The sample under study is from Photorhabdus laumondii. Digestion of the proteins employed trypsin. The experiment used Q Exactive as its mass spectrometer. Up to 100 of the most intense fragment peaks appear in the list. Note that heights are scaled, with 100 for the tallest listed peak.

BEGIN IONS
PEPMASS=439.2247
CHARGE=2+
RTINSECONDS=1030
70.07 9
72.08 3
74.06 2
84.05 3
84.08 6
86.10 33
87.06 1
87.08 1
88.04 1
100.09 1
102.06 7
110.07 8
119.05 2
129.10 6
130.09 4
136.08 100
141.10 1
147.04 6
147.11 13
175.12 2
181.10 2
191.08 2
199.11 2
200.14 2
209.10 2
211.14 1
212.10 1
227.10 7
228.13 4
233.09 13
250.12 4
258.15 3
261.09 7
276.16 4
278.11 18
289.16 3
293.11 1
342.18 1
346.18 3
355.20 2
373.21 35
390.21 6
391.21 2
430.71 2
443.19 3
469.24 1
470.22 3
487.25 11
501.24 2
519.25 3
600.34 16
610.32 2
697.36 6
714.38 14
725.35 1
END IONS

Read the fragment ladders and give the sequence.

The uncharged mass of the precursor at m/z 439.2247 (2+) is 876.435 Da.

The y ladder begins at 19.018 (water plus a proton) and is read from the C-terminus:
y1 147.11: +128.09 = K
y2 276.16: +129.05 = E
y3 373.21: +97.05 = P
y4 487.25: +114.04 = N
y5 600.34: +113.09 = L/I
y6 714.38: +114.04 = N
Last y ion to MH+: 163.06 = Y

The peptide that matches is YNINPEK, with a calculated mass of 876.434 Da. Caveat: nothing in these steps tells L from I.

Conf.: 99%
Matched peaks: 147.11 = y1, 276.16 = y2, 373.21 = y3, 487.25 = y4, 600.34 = y5, 714.38 = y6, 278.11 = b2, 129.10 = y1-H2O, 130.09 = y1-NH3, 258.15 = y2-H2O, 355.20 = y3-H2O, 469.24 = y4-H2O, 470.22 = y4-NH3, 697.36 = y6-NH3, 261.09 = b2-NH3, 250.12 = a2, 430.71 = precursor-NH3(2+), 199.11 = internal-PE-CO, 200.14 = internal-NI-CO, 212.10 = internal-NP, 227.10 = internal-PE, 228.13 = internal-NI, 342.18 = internal-NIN, 70.07 = immonium P, 84.05 = immonium E-H2O, 84.08 = immonium K-NH3, 86.10 = immonium L/I, 87.06 = immonium N, 102.06 = immonium E, 136.08 = immonium Y